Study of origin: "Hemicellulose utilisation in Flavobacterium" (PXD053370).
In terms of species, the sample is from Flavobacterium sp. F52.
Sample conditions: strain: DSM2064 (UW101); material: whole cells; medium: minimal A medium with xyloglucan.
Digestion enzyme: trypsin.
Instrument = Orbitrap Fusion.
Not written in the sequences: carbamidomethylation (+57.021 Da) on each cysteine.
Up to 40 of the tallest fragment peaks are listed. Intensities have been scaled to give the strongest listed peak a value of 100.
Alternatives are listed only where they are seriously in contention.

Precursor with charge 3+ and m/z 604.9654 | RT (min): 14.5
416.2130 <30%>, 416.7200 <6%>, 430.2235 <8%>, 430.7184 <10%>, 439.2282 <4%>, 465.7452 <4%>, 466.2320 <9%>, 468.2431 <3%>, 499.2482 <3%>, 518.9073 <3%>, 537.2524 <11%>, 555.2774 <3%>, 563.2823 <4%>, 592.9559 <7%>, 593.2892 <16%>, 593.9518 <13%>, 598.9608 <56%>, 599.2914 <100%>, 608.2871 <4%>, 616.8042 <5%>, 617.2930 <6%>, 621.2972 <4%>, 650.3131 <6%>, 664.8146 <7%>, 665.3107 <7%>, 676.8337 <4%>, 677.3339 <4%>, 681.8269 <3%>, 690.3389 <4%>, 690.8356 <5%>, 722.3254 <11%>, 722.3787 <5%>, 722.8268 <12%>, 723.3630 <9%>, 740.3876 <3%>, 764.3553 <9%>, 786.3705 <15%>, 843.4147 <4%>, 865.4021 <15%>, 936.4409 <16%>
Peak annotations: 599.2914 = precursor-NH3³⁺; 598.9608 = precursor-H2O³⁺; 416.2130 = y4; 936.4409 = y9; 865.4021 = y8; 786.3705 = y15²⁺; 722.8268 = y14²⁺ 13C; 722.3254 = y14²⁺; 537.2524 = y10²⁺; 430.7184 = b8-NH3²⁺; 723.3630 = b7-NH3; 764.3553 = y7; 466.2320 = b9-NH3²⁺; 430.2235 = b8-H2O²⁺; 665.3107 = y13²⁺ 13C; 664.8146 = y13²⁺; 617.2930 = b12-NH3²⁺; 650.3131 = y6; 722.3787 = b7-H2O; 690.8356 = b13-NH3²⁺; 616.8042 = b12-H2O²⁺; 563.2823 = y5; 690.3389 = b13-H2O²⁺; 439.2282 = b8²⁺; 465.7452 = b9-H2O²⁺; 621.2972 = y12²⁺; 555.2774 = b5-NH3; 468.2431 = b4-NH3; 740.3876 = b7
Top hit: QLKDSPAHATNSFPGDK
Estimated confidence: very high, 99%
Mods: none
Elemental formula: C78H121N23O27
Calculated monoisotopic mass: 1811.8802 Da
Mass error: -3.2 ppm
Backbone bonds with an ion: 11 of 16
Neutral mass: 1811.874 Da